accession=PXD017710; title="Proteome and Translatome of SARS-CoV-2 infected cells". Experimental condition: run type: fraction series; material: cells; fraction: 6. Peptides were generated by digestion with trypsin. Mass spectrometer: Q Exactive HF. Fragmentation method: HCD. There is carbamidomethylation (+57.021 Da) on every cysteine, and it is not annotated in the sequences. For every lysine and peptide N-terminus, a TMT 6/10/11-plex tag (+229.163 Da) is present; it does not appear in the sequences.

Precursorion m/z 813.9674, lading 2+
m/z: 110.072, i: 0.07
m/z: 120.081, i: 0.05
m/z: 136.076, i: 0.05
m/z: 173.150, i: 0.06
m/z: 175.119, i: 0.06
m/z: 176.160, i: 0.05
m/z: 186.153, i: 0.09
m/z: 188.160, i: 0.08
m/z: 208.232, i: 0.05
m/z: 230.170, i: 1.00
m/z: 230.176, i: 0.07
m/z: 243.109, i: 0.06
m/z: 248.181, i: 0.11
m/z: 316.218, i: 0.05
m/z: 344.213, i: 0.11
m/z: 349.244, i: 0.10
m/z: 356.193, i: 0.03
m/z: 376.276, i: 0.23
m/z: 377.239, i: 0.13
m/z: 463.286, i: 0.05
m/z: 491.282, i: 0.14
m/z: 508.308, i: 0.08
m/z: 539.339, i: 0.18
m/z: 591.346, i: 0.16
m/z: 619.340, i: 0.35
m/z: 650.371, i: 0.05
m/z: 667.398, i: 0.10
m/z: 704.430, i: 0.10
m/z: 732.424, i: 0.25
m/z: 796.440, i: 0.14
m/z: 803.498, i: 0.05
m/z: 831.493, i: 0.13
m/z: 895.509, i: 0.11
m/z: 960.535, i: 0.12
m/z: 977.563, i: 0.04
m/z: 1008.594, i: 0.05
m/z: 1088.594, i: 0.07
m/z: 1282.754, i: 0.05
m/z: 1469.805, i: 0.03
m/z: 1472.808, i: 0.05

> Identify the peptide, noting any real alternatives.
FNQLVEQYK, very high

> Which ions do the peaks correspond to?
y1 376.276 | y2 539.339 | y3 667.398 | y4 796.440 | y5 895.509 | y6 1008.594 | b1 377.239 | b2 491.282 | b3 619.340 | b4 732.424 | b5 831.493 | b6 960.535 | b7 1088.594 | y3-NH3 650.371 | a1 349.244 | a2 463.286 | a3 591.346 | a4 704.430 | a5 803.498 | NQ internal 243.109 | NQL internal 356.193 | imm. F 120.081 | imm. Y 136.076 | intact tag 230.170

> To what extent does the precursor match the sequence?
The mass error is +1.2 ppm, as the calculated m/z is 813.9664.